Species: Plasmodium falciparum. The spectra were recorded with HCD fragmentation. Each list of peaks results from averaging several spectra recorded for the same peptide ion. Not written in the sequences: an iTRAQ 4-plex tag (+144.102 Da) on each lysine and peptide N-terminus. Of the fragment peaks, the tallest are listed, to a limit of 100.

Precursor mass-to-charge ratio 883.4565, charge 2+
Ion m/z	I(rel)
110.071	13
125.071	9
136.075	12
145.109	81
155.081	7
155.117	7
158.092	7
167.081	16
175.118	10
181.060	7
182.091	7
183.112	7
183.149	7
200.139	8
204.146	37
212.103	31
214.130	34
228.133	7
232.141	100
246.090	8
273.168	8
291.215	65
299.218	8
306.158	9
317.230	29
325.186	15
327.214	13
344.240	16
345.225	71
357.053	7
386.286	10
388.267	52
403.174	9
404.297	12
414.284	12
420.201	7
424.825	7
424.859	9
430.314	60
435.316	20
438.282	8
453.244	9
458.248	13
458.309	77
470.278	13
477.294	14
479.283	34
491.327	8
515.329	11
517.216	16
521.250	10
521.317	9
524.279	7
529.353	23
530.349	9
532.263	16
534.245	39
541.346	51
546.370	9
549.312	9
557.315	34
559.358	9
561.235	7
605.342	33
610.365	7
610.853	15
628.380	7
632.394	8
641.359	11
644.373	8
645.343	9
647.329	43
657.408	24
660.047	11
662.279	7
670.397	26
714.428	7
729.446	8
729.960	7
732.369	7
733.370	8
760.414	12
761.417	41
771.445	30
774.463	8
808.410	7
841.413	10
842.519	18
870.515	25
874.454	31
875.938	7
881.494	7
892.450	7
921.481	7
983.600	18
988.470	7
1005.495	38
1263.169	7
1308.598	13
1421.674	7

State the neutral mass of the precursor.
It is 1764.898 Da, since (m/z − 1.00728) × 2 gives that value.

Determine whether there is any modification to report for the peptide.
No modifications to list.

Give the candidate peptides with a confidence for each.
1) SIITSDMNILNNMR 99%

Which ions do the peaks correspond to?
{"cleaved tag": 145.109, "y1-NH3": 158.092, "y1": 175.118, "NI-CO internal": 200.139, "a1": 204.146, "NI internal": 228.133, "b1": 232.141, "MN internal": 246.090, "y2": 306.158, "a2": 317.230, "b2-H2O": 327.214, "b2": 345.225, "y3-NH3": 403.174, "y3": 420.201, "a3": 430.314, "b3": 458.309, "y4-NH3": 517.216, "y4": 534.245, "b4-H2O": 541.346, "b4": 559.358, "b5-H2O": 628.380, "y5": 647.329, "y6": 760.414, "b6": 761.417, "y7": 874.454, "b7": 892.450, "y8": 1005.495, "y11": 1308.598, "y12": 1421.674}

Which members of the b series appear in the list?
b1, b2, b3, b4, b6 and b7.